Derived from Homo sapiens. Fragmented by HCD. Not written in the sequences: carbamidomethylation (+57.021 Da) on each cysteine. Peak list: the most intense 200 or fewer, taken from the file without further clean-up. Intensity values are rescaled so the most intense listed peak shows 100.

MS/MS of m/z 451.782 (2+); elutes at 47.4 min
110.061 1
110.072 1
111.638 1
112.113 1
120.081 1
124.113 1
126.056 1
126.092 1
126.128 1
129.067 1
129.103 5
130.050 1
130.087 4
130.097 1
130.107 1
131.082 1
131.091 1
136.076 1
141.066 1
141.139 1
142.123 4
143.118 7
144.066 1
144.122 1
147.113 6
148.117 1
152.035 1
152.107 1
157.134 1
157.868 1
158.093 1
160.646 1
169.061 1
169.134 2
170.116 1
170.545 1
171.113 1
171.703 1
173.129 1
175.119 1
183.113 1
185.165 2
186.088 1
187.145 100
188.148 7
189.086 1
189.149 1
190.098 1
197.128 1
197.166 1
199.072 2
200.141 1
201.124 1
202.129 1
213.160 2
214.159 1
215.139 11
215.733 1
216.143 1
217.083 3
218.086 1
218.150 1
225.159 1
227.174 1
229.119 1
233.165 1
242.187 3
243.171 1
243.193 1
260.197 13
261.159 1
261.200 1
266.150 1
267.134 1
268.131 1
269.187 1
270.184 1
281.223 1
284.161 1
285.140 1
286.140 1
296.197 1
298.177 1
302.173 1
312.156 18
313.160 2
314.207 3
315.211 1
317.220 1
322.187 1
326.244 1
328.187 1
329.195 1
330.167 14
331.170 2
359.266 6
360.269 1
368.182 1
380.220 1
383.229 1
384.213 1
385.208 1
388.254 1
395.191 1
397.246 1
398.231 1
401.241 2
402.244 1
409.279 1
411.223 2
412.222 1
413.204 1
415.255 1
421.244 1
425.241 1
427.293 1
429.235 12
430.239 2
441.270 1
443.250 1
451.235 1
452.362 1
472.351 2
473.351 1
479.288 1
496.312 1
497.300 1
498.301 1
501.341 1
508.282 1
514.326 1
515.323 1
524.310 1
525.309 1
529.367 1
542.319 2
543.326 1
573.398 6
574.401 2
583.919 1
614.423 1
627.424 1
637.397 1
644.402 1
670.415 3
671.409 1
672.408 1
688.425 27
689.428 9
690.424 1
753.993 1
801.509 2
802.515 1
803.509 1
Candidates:
1. TLDTLVLK (99%)
Mods: none
Molecular formula: C41H75N9O13
Share of listed intensity explained: 86%
Bonds covered: 7 of 7
Taxon: Homo sapiens
Observed mass: 901.549 Da
Peaks accounted for:
y1-H2O 129.103
y1-NH3 130.087
y1 147.113
y1 iso1 148.117
internal LV-CO 185.165
a2 187.145
a2 iso1 188.148
internal DT-CO 189.086
a2 iso2 189.149
b2-H2O 197.128
internal DT-H2O 199.072
internal LD-CO 201.124
internal LD-CO iso1 202.129
internal LV 213.160
b2 215.139
b2 iso1 216.143
internal DT 217.083
internal DT iso1 218.086
internal LD 229.119
y2-H2O 242.187
y2-NH3 243.171
y2-H2O iso1 243.193
y2 260.197
y2 iso1 261.200
internal TLV-H2O 296.197
a3 302.173
b3-H2O 312.156
b3-H2O iso1 313.160
internal TLV 314.207
internal TLV iso1 315.211
internal LVL 326.244
b3 330.167
b3 iso1 331.170
y3 359.266
y3 iso1 360.269
b4-H2O 413.204
internal TLVL 427.293
internal DTLV 429.235
internal DTLV iso1 430.239
internal LDTL 443.250
y4 472.351
y4 iso1 473.351
y5 573.398
y5 iso1 574.401
y6-H2O 670.415
y6 688.425
y6 iso1 689.428
y7 801.509
y7 iso1 802.515